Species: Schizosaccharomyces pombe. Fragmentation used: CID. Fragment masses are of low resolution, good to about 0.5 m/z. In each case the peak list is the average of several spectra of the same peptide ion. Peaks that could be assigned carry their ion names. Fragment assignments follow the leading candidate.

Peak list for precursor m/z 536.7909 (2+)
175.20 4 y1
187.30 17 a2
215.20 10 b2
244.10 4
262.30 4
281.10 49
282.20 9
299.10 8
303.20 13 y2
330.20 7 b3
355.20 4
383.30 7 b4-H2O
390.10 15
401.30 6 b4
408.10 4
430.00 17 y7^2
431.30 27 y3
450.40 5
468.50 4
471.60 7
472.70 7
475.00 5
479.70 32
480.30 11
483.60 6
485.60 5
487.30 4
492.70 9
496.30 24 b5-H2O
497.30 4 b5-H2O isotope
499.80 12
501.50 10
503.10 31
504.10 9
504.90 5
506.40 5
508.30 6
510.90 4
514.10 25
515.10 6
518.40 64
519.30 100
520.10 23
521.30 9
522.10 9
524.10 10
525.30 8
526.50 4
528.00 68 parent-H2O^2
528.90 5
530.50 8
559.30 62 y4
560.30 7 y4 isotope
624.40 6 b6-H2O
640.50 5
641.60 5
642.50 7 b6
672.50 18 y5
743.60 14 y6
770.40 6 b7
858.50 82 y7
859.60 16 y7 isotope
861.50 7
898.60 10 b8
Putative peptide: TLDAIQQQR
Probability correct: 0.99
Mods: none
Bond coverage: 7 of 8
From protein: Uncharacterized zinc-finger protein C4F10.19c (SPAC4F10.19c, O36031)
Species: Schizosaccharomyces pombe
Order not shown by the fragments: T1-L2